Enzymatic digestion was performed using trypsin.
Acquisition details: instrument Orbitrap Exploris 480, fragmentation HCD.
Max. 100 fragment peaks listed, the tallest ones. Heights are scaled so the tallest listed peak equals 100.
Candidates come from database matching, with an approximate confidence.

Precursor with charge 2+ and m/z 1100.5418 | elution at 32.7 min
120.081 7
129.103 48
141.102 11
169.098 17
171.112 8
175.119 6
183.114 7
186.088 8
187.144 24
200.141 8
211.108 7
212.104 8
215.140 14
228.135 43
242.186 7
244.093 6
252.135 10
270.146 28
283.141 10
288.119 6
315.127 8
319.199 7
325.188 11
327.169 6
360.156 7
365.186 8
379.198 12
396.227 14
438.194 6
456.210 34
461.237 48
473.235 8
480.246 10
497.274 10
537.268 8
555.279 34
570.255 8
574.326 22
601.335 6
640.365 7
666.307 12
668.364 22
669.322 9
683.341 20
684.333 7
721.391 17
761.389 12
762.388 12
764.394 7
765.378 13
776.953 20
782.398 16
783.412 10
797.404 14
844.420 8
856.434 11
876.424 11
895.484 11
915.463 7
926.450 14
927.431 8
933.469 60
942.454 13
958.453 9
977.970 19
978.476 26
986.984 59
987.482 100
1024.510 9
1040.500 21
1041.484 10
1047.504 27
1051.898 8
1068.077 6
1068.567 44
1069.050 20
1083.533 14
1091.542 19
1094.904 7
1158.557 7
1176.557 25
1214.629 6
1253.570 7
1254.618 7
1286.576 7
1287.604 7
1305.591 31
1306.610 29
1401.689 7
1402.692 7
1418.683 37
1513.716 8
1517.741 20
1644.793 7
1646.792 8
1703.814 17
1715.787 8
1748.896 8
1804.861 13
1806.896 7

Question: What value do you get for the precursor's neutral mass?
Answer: A neutral mass of 2199.069 Da follows from (m/z − 1.00728) × 2.

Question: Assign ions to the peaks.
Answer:
461.237 y5
574.326 y6
721.391 y7
933.469 y9
1047.504 y10
1176.557 y11
1305.591 y12
1418.683 y13
1517.741 y14
1646.792 y15
1703.814 y16
1804.861 y17
986.984 y19++
228.135 b2
325.188 b3
396.227 b4
497.274 b5
683.341 b7
782.398 b8
895.484 b9
244.093 y3-H2O
315.127 y4-H2O
915.463 y9-H2O
1158.557 y11-H2O
1287.604 y12-H2O
977.970 y19-H2O++
978.476 y19-NH3++
211.108 b2-NH3
379.198 b4-NH3
480.246 b5-NH3
537.268 b6-NH3
666.307 b7-NH3
764.394 b8-H2O
765.378 b8-NH3
200.141 a2
1091.542 parent-H2O++
141.102 internal-PA-CO
169.098 internal-PA
212.104 internal-NP
242.186 internal-LK
252.135 internal-PAT-H2O
270.146 internal-PAT
283.141 internal-NPA
288.119 internal-TGE
327.169 internal-PATG
360.156 internal-PDF
456.210 internal-PATGE
555.279 internal-PATGEV
601.335 internal-PDFLK
120.081 F immonium
987.482 y19++ isotope

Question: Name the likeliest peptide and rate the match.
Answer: LNPATGEVLEENPDFLKAGDA
Certainty: 99%

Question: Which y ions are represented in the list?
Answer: y5, y6, y7, y9, y10, y11, y12, y13, y14, y15, y16, y17 and y19.

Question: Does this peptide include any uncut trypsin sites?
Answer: The peptide has 1, after K17.